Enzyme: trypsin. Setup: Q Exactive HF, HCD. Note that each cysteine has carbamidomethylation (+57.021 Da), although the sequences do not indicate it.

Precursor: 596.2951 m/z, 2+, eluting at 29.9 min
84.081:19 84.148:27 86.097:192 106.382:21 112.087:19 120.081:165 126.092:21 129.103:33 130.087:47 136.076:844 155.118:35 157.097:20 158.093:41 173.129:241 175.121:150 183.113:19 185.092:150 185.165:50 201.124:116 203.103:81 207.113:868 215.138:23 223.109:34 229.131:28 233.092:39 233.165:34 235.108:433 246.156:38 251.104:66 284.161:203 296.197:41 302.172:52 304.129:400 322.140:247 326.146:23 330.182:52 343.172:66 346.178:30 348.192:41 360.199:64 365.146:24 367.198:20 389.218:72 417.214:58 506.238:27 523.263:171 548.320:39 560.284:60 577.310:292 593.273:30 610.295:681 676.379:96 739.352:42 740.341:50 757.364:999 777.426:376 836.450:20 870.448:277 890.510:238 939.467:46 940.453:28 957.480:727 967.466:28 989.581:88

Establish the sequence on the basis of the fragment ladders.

Neutral precursor mass: 1190.576 Da, from m/z 596.2951 at charge 2+.

y ladder from the C-terminus, baseline water + proton = 19.018:
y1 175.121: +156.103 = R
y2 246.156: +71.035 = A
y3 360.199: +114.043 = N
y4 523.263: +163.064 = Y
y5 610.295: +87.032 = S
y6 757.364: +147.069 = F
y7 870.448: +113.084 = L/I
y8 957.480: +87.032 = S
From the end of the y ladder to the whole peptide (MH+): 234.10 = a mass that would fit A + Y, or F + S, or H + P

Starting from a proton (1.007), the b series reads from the N-terminus:
b2 235.108: +234.101 = a mass that would fit A + Y, or F + S, or H + P
b3 322.140: +87.032 = S

Putting the steps together: [234.101]SLFSYNAR. This is not a full sequence. L stands for leucine or isoleucine, which have the same mass.

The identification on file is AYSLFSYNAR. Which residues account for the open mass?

234.101 = AY (calculated 234.100)
Whole peptide: calculated 1190.572 Da, measured 1190.576.

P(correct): 99%
Peak identities:
* 86.097 = L/I immonium
* 112.087 = R-NH3 immonium
* 120.081 = F immonium
* 136.076 = Y immonium
* 158.093 = y1-NH3
* 173.129 = int(SL-CO)
* 175.121 = y1
* 183.113 = int(SL-H2O)
* 201.124 = int(SL)
* 207.113 = a2
* 223.109 = int(YS-CO)
* 229.131 = y2-NH3
* 233.092 = int(YS-H2O)
* 235.108 = b2
* 246.156 = y2
* 251.104 = int(YS)
* 304.129 = b3-H2O
* 322.140 = b3
* 330.182 = int(SLF-H2O)
* 343.172 = y3-NH3
* 348.192 = int(SLF)
* 360.199 = y3
* 365.146 = int(SYN)
* 417.214 = b4-H2O
* 506.238 = y4-NH3
* 523.263 = y4
* 593.273 = y5-NH3
* 610.295 = y5
* 739.352 = y6-H2O
* 740.341 = y6-NH3
* 757.364 = y6
* 870.448 = y7
* 939.467 = y8-H2O
* 940.453 = y8-NH3
* 957.480 = y8